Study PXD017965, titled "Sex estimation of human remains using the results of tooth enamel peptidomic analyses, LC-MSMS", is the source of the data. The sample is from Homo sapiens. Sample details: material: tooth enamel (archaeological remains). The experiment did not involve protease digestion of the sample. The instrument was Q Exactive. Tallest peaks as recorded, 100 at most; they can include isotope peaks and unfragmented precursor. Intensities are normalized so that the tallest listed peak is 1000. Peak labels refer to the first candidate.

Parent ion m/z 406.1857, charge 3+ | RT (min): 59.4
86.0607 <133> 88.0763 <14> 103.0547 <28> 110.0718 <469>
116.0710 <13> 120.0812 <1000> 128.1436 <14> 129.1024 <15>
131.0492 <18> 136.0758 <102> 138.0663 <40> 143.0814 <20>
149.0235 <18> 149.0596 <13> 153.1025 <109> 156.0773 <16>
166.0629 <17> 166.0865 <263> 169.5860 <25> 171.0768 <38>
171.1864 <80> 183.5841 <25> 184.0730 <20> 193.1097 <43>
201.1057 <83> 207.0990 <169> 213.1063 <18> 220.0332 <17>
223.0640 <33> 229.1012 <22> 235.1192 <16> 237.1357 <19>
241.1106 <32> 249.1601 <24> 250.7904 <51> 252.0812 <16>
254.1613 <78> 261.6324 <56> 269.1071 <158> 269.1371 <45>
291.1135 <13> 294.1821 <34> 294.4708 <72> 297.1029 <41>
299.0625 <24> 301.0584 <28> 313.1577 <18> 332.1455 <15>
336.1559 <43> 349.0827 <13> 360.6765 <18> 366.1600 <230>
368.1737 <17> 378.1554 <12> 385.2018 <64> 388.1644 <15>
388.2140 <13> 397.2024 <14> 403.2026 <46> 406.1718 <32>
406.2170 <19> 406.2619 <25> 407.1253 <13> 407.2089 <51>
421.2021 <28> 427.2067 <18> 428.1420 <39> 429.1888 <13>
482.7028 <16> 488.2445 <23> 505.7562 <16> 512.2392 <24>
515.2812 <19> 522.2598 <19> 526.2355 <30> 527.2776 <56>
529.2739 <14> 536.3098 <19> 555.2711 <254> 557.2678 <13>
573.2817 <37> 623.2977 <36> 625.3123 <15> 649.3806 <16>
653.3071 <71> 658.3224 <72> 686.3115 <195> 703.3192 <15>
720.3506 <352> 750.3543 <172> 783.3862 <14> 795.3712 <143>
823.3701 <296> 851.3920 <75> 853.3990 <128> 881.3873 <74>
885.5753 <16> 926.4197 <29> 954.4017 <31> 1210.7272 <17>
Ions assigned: 166.0865 y1 +F, 336.1559 y3 +P[Oxidation]G, 623.2977 y5 +RM, 720.3506 y6 +P, 360.6765 y6++, 851.3920 y7 +M, 229.1012 b2 +PM, 366.1600 b3 +H, 183.5841 b3++, 750.3543 b6 +MPR, 881.3873 b7 +M, 526.2355 b9++ +P[Oxidation]G, 703.3192 y6-NH3, 201.1057 a2, 853.3990 a7, 143.0814 int. P[Oxidation]G-CO, 171.0768 int. P[Oxidation]G, 241.1106 int. MH-CO, 254.1613 int. PR, 269.1071 int. MH, 385.2018 int. MPR, 522.2598 int. HMPR, 555.2711 int. PRMP[Oxidation]G, 110.0718 imm H, 120.0812 imm F
Candidates:
1. PMHMPRMP[Oxidation]GF (0.70)
2. PMHMPRM[Oxidation]PGF (0.30)
The site of the modification is ambiguous.
Source protein: Enamelin (ENAM, Q9NRM1); Position in protein: 41-50; Measured neutral mass: 1215.535 Da